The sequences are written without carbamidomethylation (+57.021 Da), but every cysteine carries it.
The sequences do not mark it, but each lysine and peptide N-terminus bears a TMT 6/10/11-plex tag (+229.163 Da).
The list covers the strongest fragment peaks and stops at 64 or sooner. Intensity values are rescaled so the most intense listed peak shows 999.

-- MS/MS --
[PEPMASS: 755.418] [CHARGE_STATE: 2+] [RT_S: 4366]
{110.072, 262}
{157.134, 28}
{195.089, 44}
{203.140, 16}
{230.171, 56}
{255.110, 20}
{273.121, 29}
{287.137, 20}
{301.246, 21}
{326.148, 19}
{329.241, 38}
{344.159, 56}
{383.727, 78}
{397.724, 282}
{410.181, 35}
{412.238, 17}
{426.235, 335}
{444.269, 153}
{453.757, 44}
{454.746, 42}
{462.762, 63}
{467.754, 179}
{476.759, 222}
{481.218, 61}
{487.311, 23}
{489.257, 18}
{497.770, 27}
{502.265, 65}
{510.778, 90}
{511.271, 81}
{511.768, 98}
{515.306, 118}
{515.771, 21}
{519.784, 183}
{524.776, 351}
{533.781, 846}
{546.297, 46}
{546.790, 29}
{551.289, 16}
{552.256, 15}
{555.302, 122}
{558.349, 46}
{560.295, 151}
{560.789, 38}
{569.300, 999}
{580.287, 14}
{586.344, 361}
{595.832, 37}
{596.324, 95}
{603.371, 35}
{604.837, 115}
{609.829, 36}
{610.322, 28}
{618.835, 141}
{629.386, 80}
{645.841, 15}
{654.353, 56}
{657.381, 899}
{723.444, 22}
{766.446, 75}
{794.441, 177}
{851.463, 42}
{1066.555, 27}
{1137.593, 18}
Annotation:
mz,ion
110.07,immonium H
195.09,internal-HG
203.14,y2
230.17,cleaved tag
255.11,internal-GTN-18
273.12,internal-GTN
287.14,internal-TNA
301.25,a1
329.24,b1
344.16,internal-GTNA
410.18,internal-HGTN
426.24,b7^2+
444.27,b2
467.75,b8-18^2+
476.76,b8^2+
487.31,a3
515.31,b3
524.78,b9-18^2+
533.78,b9^2+
558.35,a4
560.30,b10-18^2+
560.79,b10-17^2+
569.30,b10^2+
586.34,b4
609.83,b11-18^2+
610.32,b11-17^2+
618.84,b11^2+
629.39,a5
645.84,b12-17^2+
654.35,b12^2+
657.38,b5
766.45,a6
794.44,b6
851.46,b7
1066.56,b9
1137.59,b10
ID: VDAAAHGTNAVAIA [99%]
Modifications: only the fixed ones
Molecular formula: C62[13C]4H109N18[15N]O21
Calculated monoisotopic mass: 1508.8150 Da
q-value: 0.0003
Protein match: Uncharacterized protein (Dhaf_3720, B8FRH6)
Protein positions: 41-54
Neutral mass: 1508.821 Da
Termini: one end was not made by the enzyme
Order taken from the database: I13-A14

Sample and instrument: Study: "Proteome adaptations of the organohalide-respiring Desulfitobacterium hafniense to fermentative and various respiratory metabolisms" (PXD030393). The origin of the sample is Desulfitobacterium hafniense DCB-2. Proteolytic enzyme: trypsin. Tandem mass spectra were obtained on Orbitrap Fusion Lumos by means of HCD fragmentation.